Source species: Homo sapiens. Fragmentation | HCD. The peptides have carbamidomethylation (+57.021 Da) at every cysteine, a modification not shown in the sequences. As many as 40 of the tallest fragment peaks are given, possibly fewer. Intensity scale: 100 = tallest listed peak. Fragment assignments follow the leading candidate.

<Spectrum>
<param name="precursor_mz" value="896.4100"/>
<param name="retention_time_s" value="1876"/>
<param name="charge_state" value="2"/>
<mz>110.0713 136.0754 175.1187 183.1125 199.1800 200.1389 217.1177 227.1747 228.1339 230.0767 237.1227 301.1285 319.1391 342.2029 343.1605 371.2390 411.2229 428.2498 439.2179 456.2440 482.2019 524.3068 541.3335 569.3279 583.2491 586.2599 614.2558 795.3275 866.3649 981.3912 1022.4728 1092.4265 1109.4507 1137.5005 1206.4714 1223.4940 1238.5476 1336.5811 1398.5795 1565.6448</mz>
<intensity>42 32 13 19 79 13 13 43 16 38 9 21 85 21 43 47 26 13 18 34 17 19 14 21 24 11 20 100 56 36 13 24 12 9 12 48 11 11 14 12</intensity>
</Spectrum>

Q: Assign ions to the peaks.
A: 110.0713 = H immonium | 136.0754 = Y immonium | 199.1800 = a2 | 200.1389 = internal-NL-CO | 227.1747 = b2 | 228.1339 = internal-NL | 230.0767 = internal-DN | 301.1285 = y2-H2O | 319.1391 = y2 | 342.2029 = b3 | 343.1605 = internal-LDN | 428.2498 = a4 | 439.2179 = b4-NH3 | 456.2440 = b4 | 482.2019 = y3 | 541.3335 = a5 | 569.3279 = b5 | 583.2491 = y4 | 614.2558 = internal-PDTYH | 795.3275 = y6 | 866.3649 = y7 | 981.3912 = y8 | 1092.4265 = y9-NH3 | 1109.4507 = y9 | 1206.4714 = y10-NH3 | 1223.4940 = y10 | 1336.5811 = y11 | 1565.6448 = y13

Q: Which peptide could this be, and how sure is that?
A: LLDNLNQDAPDTYHY [99%]

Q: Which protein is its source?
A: Deoxyribonuclease-1 (DNASE1, P24855), residues 73 to 87.